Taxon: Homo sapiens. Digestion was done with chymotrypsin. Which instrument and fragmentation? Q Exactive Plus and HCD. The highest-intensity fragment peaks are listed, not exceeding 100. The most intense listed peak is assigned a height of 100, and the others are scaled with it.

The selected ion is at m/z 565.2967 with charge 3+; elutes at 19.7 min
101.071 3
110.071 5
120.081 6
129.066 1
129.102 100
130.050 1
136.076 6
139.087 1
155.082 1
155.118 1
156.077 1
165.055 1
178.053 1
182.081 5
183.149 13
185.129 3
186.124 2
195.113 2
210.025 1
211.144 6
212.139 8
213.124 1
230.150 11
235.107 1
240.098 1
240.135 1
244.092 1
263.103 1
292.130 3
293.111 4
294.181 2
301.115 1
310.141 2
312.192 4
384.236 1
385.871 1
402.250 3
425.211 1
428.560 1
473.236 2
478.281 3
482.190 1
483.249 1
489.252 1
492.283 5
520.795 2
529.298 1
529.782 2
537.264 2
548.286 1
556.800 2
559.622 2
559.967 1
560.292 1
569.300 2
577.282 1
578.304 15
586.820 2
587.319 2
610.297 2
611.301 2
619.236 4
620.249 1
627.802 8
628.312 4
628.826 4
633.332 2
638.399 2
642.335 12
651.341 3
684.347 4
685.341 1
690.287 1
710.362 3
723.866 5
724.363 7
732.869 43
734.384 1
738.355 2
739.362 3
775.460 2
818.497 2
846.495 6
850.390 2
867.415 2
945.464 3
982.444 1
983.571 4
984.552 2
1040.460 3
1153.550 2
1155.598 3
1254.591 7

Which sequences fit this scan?
TKPITIGRHAHGDQY - 99%

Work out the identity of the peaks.
m/z 101.071: imm Q
m/z 110.071: imm H
m/z 136.076: imm Y
m/z 182.081: y1
m/z 212.139: b2-18
m/z 213.124: b2-17
m/z 230.150: b2
m/z 292.130: y2-18
m/z 293.111: y2-17
m/z 294.181: int. PIT-18
m/z 301.115: int. GDQ
m/z 310.141: y2
m/z 312.192: int. PIT
m/z 482.190: y4
m/z 559.622: prec-17(3+)
m/z 577.282: y10(2+)
m/z 619.236: y5
m/z 627.802: y11(2+)
m/z 638.399: int. PITIGR
m/z 684.347: y12(2+)
m/z 690.287: y6
m/z 723.866: y13-18(2+)
m/z 724.363: y13-17(2+)
m/z 732.869: y13(2+)
m/z 1040.460: y9
m/z 1153.550: y10
m/z 1254.591: y11

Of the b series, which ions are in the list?
b2.